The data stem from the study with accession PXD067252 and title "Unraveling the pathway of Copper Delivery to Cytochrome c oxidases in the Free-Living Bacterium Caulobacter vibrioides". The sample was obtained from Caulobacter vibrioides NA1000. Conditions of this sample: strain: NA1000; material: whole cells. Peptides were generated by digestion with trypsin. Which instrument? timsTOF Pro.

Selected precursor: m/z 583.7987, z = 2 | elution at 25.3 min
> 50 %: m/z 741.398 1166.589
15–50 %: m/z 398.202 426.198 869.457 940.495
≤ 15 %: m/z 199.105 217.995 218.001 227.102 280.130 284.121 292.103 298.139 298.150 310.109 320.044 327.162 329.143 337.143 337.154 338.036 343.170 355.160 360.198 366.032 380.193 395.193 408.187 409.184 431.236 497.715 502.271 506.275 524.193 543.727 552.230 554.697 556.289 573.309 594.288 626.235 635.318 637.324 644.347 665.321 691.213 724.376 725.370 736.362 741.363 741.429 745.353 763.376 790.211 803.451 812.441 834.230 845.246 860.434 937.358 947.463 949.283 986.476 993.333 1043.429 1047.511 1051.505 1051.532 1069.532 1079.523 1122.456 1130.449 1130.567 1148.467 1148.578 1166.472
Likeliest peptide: PEAGAPAAAAGGAR (0.99)
Modifications: none; Elemental formula: C48H79N17O17; Theoretical neutral mass: 1165.5840 Da; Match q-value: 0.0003; Protein match: Small ribosomal subunit protein bS18 (rpsR, B8GVN5); Protein's organism: Caulobacter vibrioides; Observed mass: 1165.583 Da; Specificity: one end was not made by the enzyme; Order taken from the database: G11-R14
Fragment assignments:
y4 360.20
y5 431.24
y6 502.27
y7 573.31
y8 644.35
y9 741.40
y10 812.44
y11 869.46
y12 940.50
y13 1069.53
b2 227.10
b3 298.14
b4 355.16
b5 426.20
b7 594.29
b8 665.32
b9 736.36
y4-17 343.17
y9-17 724.38
y13-18 1051.53
b3-18 280.13
b4-18 337.15
b5-18 408.19
a2 199.11
a5 398.20
parent 1166.59
int(EAGA) 329.14